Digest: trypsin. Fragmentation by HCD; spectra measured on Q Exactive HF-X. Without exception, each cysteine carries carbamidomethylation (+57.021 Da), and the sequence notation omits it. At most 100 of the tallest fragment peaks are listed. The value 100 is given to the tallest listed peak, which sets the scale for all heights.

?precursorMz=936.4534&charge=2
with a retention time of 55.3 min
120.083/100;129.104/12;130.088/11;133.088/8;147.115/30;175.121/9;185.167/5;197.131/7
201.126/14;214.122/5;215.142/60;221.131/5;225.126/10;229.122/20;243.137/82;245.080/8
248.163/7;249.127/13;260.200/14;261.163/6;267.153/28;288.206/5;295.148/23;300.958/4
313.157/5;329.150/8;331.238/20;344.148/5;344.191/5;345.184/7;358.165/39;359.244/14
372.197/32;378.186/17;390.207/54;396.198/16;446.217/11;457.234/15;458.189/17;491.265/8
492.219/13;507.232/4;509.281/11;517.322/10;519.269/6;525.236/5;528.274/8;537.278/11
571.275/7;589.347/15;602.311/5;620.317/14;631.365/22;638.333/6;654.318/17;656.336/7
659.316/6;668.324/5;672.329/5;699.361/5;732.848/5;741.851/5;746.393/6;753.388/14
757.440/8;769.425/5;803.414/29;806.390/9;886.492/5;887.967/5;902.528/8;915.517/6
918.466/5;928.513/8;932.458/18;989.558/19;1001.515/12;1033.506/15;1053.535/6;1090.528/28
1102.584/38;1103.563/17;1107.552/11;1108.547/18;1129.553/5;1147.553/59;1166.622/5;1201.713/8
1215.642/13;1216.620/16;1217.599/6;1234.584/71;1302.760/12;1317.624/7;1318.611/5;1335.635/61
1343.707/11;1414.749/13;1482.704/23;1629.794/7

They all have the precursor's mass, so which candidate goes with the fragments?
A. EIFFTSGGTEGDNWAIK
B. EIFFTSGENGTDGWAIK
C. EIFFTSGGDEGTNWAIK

(A)
Matching b and y ions: 19 for A, 14 for B and 17 for C.

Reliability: 99%
Interpreted peaks:
120.083 F immonium
243.137 b2
1234.584 y12
1335.635 y13
215.142 a2
1147.553 y11
390.207 b3
372.197 b3-H2O
147.115 y1
803.414 y7
267.153 int. FF-CO
1090.528 y10
1482.704 y14
295.148 int. FF
631.365 y5
331.238 y3
932.458 y8
378.186 int. FFT-H2O
396.198 int. FFT
1033.506 y9
620.317 b5-H2O
260.200 y2
249.127 int. FT
129.104 y1-H2O
537.278 b4
130.088 y1-NH3
509.281 a4
517.322 y4
225.126 b2-H2O
806.390 y15-H2O^2+
1317.624 y13-H2O
659.316 y13-H2O^2+
519.269 b4-H2O
746.393 y6
638.333 b5
261.163 int. IF
1318.611 y13-NH3
221.131 int. FT-CO
732.848 y14-H2O^2+
741.851 y14^2+
668.324 y13^2+
Likely co-fragmented peptide: DLEVAQLTDENANVALR [z=2] - y1 175.121, b2 229.122, y2 288.206, b3 358.165, y3 359.244, b4 457.234, b5 528.274, b6 656.336, y7 757.440, y9 1001.515, y11 1215.642, y12 1343.707, y13 1414.749